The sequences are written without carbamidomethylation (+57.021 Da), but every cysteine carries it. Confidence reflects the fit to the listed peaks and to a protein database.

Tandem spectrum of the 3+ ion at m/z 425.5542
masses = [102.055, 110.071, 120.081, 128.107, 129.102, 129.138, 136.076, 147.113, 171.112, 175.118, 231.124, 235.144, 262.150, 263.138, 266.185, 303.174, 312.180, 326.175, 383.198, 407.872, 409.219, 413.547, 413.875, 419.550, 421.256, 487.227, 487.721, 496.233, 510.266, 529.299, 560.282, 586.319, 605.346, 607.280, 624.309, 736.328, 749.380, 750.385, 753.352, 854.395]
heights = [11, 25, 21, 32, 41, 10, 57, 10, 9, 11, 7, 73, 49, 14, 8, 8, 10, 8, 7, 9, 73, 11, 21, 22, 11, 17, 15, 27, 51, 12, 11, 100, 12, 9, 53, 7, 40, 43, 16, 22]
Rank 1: (+42.01)-LKHTENTFSR [near certain]
Mods: acetylation on the N-terminus; Chemical formula: C55H87N17O18; Monoisotopic mass: 1273.6415 Da; Share of listed intensity explained: 51%; Source protein: Caldesmon (CALD1, Q05682); Stretches of unproven order: none
Annotation: [(175.118, "y1"), (262.150, "y2"), (409.219, "y3"), (510.266, "y4"), (624.309, "y5"), (753.352, "y6"), (854.395, "y7"), (496.233, "y8^2"), (560.282, "y9^2"), (421.256, "b3"), (326.175, "b5^2"), (383.198, "b6^2"), (607.280, "y5-NH3"), (736.328, "y6-NH3"), (487.227, "y8-H2O^2"), (487.721, "y8-NH3^2"), (266.185, "b2-H2O"), (128.107, "a1"), (419.550, "precursor-H2O^3"), (102.055, "E immonium"), (110.071, "H immonium"), (120.081, "F immonium")]

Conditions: Organism of origin: Homo sapiens. The protease used was trypsin. Fragmentation type: HCD.